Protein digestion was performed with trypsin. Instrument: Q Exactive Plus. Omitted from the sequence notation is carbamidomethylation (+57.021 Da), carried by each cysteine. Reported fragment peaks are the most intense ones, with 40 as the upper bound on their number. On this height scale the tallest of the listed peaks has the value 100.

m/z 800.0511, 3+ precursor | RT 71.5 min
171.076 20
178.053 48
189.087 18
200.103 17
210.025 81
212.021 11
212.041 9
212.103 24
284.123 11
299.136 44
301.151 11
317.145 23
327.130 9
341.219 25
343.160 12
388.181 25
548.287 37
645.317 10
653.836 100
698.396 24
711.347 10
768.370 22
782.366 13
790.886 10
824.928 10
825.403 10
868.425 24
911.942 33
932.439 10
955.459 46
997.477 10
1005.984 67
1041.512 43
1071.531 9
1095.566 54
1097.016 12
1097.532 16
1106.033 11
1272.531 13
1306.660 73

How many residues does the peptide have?
Peptide length = 22 residues.

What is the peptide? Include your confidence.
{"STQATSSSLNDPNPNWSNRPPK": "secure, 99%"}

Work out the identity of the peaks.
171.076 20 b2-H2O
178.053 48 none
189.087 18 b2
200.103 17 QA internal
210.025 81 none
212.021 11 none
212.041 9 none
212.103 24 PN internal
284.123 11 none
299.136 44 b3-H2O
301.151 11 TQA internal
317.145 23 b3
327.130 9 NDP internal
341.219 25 y3
343.160 12 LND internal
388.181 25 b4
548.287 37 y9 2+
645.317 10 y11-NH3 2+
653.836 100 y11 2+
698.396 24 y6
711.347 10 y12 2+
768.370 22 y13 2+
782.366 13 none
790.886 10 none
824.928 10 none
825.403 10 none
868.425 24 y15 2+
911.942 33 y16 2+
932.439 10 none
955.459 46 y17 2+
997.477 10 y18-NH3 2+
1005.984 67 y18 2+
1041.512 43 y19 2+
1071.531 9 none
1095.566 54 y9
1097.016 12 y20-NH3 2+
1097.532 16 none
1106.033 11 none
1272.531 13 none
1306.660 73 y11

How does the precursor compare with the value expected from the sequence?
Referenced to the computed m/z of 800.0509, the error is +0.2 ppm.

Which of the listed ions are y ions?
y3, y6, y9, y11, y12, y13, y15, y16, y17, y18 and y19.